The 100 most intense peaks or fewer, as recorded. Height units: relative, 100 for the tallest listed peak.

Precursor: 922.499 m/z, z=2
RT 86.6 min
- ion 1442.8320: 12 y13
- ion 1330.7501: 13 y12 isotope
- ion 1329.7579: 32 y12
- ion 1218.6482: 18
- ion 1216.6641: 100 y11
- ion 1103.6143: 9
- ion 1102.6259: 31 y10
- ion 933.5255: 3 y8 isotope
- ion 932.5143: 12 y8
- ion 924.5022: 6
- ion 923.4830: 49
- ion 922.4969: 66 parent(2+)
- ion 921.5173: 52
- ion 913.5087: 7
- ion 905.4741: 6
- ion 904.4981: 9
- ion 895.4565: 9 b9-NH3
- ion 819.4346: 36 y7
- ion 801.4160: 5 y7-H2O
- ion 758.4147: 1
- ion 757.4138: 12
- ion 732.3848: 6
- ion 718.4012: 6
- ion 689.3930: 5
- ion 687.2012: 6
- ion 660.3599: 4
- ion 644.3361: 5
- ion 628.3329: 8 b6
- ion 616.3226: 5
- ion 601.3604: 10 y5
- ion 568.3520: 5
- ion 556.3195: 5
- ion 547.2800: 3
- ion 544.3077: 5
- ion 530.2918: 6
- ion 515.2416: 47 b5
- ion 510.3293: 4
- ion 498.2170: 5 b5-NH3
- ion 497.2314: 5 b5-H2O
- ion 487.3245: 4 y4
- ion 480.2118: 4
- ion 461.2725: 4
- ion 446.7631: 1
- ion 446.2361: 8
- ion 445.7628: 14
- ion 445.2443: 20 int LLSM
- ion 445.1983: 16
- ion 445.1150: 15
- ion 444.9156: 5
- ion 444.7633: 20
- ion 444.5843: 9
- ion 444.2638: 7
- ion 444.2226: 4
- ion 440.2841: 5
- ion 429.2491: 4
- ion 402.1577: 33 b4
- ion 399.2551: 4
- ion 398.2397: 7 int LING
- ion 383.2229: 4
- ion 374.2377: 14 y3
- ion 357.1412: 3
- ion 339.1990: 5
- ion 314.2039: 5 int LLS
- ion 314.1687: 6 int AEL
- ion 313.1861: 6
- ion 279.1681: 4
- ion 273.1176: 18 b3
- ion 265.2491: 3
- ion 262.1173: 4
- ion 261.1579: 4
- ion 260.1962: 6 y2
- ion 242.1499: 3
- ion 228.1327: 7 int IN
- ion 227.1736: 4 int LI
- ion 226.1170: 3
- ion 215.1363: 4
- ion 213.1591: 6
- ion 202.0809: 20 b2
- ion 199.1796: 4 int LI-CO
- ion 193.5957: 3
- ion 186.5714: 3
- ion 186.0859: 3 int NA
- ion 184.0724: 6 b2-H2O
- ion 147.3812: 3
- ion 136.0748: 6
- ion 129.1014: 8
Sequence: SNAELINGLLSMNLNKL
Certainty: 99%
Chemical formula: C79H138N22O26S
Theoretical neutral mass: 1842.9873 Da
Explained intensity: 56%
Bonds covered: 12 of 16

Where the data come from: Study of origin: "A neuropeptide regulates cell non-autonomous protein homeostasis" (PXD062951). The sample is from Caenorhabditis elegans. The peptides went into the measurement without being digested by a protease. Instrument = Q Exactive.